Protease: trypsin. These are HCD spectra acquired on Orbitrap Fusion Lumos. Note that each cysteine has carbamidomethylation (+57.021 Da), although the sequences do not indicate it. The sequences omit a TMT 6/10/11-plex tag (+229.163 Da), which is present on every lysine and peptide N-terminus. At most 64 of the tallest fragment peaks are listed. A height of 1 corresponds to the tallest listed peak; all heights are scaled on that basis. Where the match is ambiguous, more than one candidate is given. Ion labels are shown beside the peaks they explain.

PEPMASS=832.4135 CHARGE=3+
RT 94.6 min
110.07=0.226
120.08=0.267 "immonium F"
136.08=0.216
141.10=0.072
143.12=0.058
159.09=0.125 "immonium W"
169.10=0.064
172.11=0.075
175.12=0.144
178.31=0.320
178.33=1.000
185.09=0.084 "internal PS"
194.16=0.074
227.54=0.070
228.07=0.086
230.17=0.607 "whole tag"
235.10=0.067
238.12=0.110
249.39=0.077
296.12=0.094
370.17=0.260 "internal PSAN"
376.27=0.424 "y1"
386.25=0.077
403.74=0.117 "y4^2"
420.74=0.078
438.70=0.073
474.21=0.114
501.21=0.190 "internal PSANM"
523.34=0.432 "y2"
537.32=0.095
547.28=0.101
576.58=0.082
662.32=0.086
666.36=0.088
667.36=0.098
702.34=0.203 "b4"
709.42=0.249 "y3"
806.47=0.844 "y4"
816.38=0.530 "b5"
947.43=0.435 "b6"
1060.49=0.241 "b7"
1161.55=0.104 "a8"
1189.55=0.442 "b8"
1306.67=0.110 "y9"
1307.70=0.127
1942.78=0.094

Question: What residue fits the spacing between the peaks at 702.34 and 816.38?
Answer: The gap amounts to 114.04; the matching residue is asparagine (N) at residue mass 114.04.

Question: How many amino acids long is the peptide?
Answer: Residue count: 17.

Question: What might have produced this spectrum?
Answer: WNGDNMLEPSANMPWFK, near certain, 99%

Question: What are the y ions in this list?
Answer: y1, y2, y3, y4 and y9.